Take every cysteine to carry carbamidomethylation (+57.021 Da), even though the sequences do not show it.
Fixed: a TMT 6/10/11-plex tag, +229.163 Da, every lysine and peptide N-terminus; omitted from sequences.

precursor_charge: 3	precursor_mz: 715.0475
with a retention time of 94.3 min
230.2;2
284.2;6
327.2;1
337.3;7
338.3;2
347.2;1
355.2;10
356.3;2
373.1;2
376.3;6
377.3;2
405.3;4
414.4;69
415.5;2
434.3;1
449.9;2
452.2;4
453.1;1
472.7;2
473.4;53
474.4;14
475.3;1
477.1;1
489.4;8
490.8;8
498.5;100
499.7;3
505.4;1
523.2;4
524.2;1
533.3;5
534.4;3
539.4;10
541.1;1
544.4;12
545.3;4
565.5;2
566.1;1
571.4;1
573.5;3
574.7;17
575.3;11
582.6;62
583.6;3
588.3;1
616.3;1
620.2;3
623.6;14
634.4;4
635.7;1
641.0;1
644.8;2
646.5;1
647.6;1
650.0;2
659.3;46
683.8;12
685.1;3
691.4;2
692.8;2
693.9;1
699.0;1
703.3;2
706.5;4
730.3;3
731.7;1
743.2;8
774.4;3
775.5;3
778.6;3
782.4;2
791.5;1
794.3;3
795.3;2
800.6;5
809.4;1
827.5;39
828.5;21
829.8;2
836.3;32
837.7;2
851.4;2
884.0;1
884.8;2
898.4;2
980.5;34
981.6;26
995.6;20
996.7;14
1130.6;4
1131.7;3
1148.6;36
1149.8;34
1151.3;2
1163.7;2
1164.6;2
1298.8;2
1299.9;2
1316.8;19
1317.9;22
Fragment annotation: 376.3 = y1 +K; 473.4 = y2 +P; 544.4 = y3 +A; 659.3 = y4 +D; 730.3 = y5 +A; 827.5 = y6 +P; 414.4 = y6++; 449.9 = y7++ +A; 995.6 = y8 +P; 498.5 = y8++; 582.6 = y10++ +PA; 533.3 = b3 +FGV; 634.4 = b4 +T; 794.3 = b5 +C; 980.5 = b7 +GE; 490.8 = b7++; 539.4 = b8++ +P; 1148.6 = b9 +A; 574.7 = b9++; 623.6 = b10++ +P; 1316.8 = b11 +A; 743.2 = b13++ +PA; 800.6 = b14++ +D; 836.3 = b15++ +A; 489.4 = y8-H2O++; 573.5 = y10-H2O++; 1130.6 = b9-H2O; 650.0 = b11-H2O++; 474.4 = y2 iso1; 545.3 = y3 iso1; 795.3 = b5 iso1; 828.5 = y6 iso1; 981.6 = b7 iso1; 996.7 = y8 iso1; 1131.7 = b9-H2O iso1
Possible identities:
1. FGVTCGEPAPAPADAPK | 0.99
Mods: only the fixed ones
Bonds covered: 13 of 16
Source protein: phenylalanine--tRNA ligase (PAPYR_881, A0ABQ8UT16)
Taxon: Paratrimastix pyriformis
Neutral mass: 2142.121 Da
Order taken from the database: F1-V3, G6-E7

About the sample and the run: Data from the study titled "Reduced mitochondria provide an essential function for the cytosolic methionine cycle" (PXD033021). Sample origin: Paratrimastix pyriformis. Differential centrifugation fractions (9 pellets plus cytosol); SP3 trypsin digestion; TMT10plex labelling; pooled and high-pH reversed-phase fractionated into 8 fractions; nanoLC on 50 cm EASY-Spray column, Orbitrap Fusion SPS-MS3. Recorded for this sample: material: cells; tmt channels: differential centrifugation subcellular fractions (LOPIT). Digestion: trypsin. Fragment spectra were generated by CID and measured on Orbitrap Fusion. Fragment masses are of low resolution, good to about 0.5 m/z.